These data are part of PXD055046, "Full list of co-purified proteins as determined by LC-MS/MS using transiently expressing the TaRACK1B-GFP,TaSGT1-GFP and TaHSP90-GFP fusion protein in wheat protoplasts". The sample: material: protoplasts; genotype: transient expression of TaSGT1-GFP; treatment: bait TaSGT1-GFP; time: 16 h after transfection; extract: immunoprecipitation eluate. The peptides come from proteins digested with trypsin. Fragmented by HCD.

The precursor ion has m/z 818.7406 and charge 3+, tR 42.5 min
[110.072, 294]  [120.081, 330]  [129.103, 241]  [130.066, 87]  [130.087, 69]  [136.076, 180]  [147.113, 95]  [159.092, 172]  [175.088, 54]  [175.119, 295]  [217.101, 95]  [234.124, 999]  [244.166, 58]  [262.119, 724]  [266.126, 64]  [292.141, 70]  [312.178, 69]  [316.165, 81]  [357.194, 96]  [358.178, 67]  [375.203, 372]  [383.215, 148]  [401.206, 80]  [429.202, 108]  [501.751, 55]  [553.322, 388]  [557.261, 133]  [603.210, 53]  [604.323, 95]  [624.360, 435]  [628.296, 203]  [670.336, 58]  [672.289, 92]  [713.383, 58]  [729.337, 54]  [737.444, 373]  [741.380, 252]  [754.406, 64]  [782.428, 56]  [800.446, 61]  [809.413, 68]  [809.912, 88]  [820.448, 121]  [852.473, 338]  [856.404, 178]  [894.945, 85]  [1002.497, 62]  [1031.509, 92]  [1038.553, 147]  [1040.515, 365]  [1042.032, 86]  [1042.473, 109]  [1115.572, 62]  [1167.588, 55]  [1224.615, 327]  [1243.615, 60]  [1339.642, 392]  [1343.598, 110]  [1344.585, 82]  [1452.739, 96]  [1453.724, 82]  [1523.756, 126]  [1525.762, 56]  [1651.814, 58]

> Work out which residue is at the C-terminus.
Arginine, symbol R.

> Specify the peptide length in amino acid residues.
22 residues in total.

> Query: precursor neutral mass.
2453.200 Da, obtained as 3 × (m/z − 1.00728).

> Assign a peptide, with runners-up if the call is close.
NFLPGHHQAIN[+0.9840]GEWDLAGIAHR - 99%

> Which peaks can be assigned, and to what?
110.072 is immonium H; 120.081 is immonium F; 159.092 is immonium W; 175.119 is y1; 234.124 is a2; 262.119 is b2; 266.126 is internal HQ; 292.141 is internal PGH; 312.178 is y2; 357.194 is b3-H2O; 358.178 is b3-NH3; 375.203 is b3; 383.215 is y3; 429.202 is internal PGHH; 501.751 is b9++; 553.322 is y5; 557.261 is internal PGHHQ; 624.360 is y6; 628.296 is internal PGHHQA; 737.444 is y7; 852.473 is y8; 894.945 is y16++; 1002.497 is b9; 1031.509 is y19-H2O++; 1038.553 is y9; 1040.515 is y19++; 1115.572 is b10; 1167.588 is y10; 1224.615 is y11; 1339.642 is y12; 1452.739 is y13; 1523.756 is y14; 1651.814 is y15

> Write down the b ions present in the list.
b2, b3, b9 and b10.

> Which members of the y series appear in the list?
y1, y2, y3, y5, y6, y7, y8, y9, y10, y11, y12, y13, y14, y15, y16 and y19.

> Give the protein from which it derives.
Formate dehydrogenase, mitochondrial (CFC21_088910, A0A9R1LC86), residues 163 to 184; the same sequence is also encoded elsewhere (other genes: 1).

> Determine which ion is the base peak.
The ion at m/z 234.124 is a2, corresponding to the first 2 residues (NF), charge 1+, minus CO.